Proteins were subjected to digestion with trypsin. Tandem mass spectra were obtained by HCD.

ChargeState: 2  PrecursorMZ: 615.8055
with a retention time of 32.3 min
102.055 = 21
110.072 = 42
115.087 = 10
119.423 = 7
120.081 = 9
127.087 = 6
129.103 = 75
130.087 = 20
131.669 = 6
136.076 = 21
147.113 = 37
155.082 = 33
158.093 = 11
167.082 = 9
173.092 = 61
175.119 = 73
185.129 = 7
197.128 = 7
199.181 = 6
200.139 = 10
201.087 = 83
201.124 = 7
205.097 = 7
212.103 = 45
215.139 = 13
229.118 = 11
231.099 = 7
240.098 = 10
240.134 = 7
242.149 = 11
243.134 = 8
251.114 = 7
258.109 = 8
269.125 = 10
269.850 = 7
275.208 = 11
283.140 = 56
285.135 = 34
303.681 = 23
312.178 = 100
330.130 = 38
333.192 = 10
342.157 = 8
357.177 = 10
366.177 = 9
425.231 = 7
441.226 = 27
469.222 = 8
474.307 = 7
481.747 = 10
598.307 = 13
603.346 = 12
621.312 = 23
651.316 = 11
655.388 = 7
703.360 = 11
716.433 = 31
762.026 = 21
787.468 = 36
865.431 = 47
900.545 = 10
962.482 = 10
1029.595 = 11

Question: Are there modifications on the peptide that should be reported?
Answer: No reportable modification.

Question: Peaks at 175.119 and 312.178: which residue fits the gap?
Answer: The separation is 137.059, consistent with histidine (H) at residue mass 137.059.

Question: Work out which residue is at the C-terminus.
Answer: R = arginine.

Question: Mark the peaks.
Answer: 110.072 [imm(H)], 120.081 [imm(F)], 158.093 [y1-NH3], 175.119 [y1], 212.103 [b3], 251.114 [b4-H2O], 269.125 [b4], 312.178 [y2], 366.177 [b5], 481.747 [y8++], 621.312 [y5], 651.316 [int PPFPPD], 865.431 [y7], 962.482 [y8]

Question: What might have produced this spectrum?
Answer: GGPGPPFPPDHR (99%)

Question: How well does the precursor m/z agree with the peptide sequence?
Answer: Calculated m/z: 615.8044; error: +1.9 ppm.